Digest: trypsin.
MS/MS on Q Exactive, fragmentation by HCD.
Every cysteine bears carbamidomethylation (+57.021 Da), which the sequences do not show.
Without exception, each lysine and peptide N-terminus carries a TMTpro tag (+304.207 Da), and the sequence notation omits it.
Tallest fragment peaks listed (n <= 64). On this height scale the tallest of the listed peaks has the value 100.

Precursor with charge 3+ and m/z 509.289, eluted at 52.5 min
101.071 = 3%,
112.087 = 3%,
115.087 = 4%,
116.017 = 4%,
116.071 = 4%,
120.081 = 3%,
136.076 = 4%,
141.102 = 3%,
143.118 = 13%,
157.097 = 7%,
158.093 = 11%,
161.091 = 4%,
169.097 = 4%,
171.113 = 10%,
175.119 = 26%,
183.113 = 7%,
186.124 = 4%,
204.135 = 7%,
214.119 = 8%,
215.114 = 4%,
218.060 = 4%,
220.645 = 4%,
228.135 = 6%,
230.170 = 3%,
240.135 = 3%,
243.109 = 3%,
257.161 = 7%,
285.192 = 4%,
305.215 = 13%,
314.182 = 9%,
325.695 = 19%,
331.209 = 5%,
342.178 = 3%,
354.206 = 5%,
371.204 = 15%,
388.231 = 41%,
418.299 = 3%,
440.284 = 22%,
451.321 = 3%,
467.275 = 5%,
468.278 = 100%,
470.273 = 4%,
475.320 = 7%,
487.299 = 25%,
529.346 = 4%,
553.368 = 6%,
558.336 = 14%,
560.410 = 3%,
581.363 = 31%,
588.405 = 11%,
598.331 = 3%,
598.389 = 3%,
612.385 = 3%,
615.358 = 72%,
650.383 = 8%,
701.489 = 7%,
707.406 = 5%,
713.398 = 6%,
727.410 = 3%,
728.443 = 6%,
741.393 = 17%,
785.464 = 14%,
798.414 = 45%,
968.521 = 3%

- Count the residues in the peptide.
  12 residues in total.

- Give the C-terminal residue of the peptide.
  R = arginine.

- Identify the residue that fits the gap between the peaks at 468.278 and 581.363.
  The match is leucine or isoleucine (L/I): gap 113.085, residue mass 113.084.

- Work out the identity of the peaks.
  [(468.278, "b1"), (615.358, "y7"), (798.414, "b4"), (388.231, "y4"), (581.363, "b2"), (175.119, "y1"), (487.299, "y5"), (440.284, "a1"), (741.393, "b3"), (371.204, "y4-NH3"), (785.464, "y9"), (558.336, "y6"), (143.118, "int(GL-CO)"), (305.215, "cleaved tag"), (158.093, "y1-NH3"), (171.113, "int(GL)"), (314.182, "y3-NH3"), (214.119, "int(VGG)"), (157.097, "int(VG)"), (257.161, "y2-NH3"), (728.443, "y8"), (228.135, "int(GLG)"), (713.398, "a3"), (553.368, "a2"), (331.209, "y3"), (136.076, "immonium Y"), (470.273, "y5-NH3"), (218.060, "int(CG)"), (598.331, "y7-NH3"), (112.087, "immonium R-NH3"), (968.521, "b6")]

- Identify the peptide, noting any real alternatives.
  YLCGLGAVGGVR
Estimated confidence: 99%

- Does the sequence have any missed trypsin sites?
  It has none.